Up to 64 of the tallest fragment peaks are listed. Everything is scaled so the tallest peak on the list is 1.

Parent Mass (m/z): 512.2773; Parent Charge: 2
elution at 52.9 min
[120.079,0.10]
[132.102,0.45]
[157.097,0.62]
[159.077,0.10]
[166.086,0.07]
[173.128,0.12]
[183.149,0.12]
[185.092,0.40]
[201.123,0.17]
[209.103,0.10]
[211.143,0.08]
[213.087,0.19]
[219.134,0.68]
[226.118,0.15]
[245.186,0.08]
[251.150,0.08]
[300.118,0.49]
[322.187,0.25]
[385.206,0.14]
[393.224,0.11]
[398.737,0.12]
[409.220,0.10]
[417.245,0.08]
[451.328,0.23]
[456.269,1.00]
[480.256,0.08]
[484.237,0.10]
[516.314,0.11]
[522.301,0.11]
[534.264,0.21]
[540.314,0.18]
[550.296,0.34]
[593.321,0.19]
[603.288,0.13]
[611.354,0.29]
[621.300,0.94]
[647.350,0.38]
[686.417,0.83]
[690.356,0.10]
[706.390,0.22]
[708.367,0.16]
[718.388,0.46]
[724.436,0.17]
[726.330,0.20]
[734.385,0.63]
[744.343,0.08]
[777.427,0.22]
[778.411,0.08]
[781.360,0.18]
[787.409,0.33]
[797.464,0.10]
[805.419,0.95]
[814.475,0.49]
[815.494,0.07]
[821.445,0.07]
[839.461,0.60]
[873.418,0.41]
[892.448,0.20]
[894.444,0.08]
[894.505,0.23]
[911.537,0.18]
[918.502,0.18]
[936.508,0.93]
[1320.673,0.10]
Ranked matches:
1. SPDIAHLASL - secure, 99%
Mods: none; Chemical formula: C45H74N12O15; Bond coverage: 9 of 9; Organism: Homo sapiens; Observed mass: 1022.540 Da; Stretches of unproven order: none
Annotated peaks:
m/z 132.102: y(1)
m/z 157.097: a(2)
m/z 159.077: AS internal
m/z 185.092: b(2)
m/z 201.123: y(2)-H2O
m/z 209.103: AH internal
m/z 213.087: PD internal
m/z 219.134: y(2)
m/z 251.150: HL internal
m/z 300.118: b(3)
m/z 322.187: IAH internal
m/z 393.224: AHLA internal
m/z 409.220: HLAS internal
m/z 484.237: b(5)
m/z 522.301: y(5)-H2O
m/z 534.264: PDIAH internal
m/z 540.314: y(5)
m/z 603.288: b(6)-H2O
m/z 611.354: y(6)
m/z 621.300: b(6)
m/z 647.350: PDIAHL internal
m/z 706.390: a(7)
m/z 724.436: y(7)
m/z 734.385: b(7)
m/z 777.427: a(8)
m/z 787.409: b(8)-H2O
m/z 805.419: b(8)
m/z 821.445: y(8)-H2O
m/z 839.461: y(8)
m/z 892.448: b(9)
m/z 918.502: y(9)-H2O
m/z 936.508: y(9)

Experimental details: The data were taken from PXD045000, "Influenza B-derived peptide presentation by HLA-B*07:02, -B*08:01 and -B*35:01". Sample origin: Homo sapiens. Experimental condition: strain: C1R.B*07:02; material: B-lymphoblastoid cells; genotype: transfected with HLA-B*07:02; treatment: uninfected; extract: HLA class I peptides immunopurified with W6/32 antibody; fraction: pool 1. Data were acquired on peptides that had not been treated with a protease. Spectrometer: Q Exactive.